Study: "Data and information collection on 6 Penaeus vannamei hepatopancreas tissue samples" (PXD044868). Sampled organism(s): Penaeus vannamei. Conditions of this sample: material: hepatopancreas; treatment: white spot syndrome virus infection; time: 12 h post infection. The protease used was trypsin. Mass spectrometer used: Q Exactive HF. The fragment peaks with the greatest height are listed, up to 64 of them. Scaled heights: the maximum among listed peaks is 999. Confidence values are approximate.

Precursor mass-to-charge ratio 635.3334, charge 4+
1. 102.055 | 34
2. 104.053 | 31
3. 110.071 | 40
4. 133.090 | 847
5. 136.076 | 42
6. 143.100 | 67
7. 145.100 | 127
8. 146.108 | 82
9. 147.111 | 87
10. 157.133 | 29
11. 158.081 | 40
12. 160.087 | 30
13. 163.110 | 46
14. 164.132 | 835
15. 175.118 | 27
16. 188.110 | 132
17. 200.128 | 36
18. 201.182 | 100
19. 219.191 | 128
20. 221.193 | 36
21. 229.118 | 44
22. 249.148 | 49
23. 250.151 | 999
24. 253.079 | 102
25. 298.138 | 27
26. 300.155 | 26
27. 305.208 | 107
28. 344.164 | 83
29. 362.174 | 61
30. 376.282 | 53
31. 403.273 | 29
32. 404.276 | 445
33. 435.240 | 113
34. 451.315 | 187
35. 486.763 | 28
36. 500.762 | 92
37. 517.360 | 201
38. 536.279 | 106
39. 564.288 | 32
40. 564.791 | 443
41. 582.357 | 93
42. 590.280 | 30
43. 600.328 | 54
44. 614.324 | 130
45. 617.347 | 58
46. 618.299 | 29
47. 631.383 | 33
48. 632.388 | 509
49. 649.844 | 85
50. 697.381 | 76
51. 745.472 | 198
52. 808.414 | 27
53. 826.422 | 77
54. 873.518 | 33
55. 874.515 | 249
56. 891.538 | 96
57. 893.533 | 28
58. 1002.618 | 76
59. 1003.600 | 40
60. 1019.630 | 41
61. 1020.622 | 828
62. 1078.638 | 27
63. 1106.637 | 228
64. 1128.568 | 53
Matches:
1) (+304.21)-VHGDVGMAGVAIDSVEDMK(+304.21) (99%)
PTMs: an iTRAQ 8-plex tag on the N-terminus and an iTRAQ 8-plex tag on K19; Molecular formula: C94[13C]14H180N28[15N]2O35S2; Calculated monoisotopic mass: 2537.3079 Da; Precursor mass error: -1.3 ppm; Explained intensity: 23%; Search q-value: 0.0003; Source protein: methylmalonyl-CoA mutase (C7M84_024144, A0A423U1T5); Residues: 147-165; Neutral mass: 2537.304 Da
Peak labels: immonium E at 102.055 | immonium M at 104.053 | immonium H at 110.071 | int AID at 300.155 | a1+ at 376.282 | b1+ at 404.276 | b6++ at 435.240 | y1+ at 451.315 | b7++ at 500.762 | b8++ at 536.279 | y7++ at 564.288 | b9++ at 564.791 | y2+ at 582.357 | b10++ at 614.324 | b11++ at 649.844 | y3+ at 697.381 | y4-H2O+ at 808.414 | y4+ at 826.422 | b9+ at 1128.568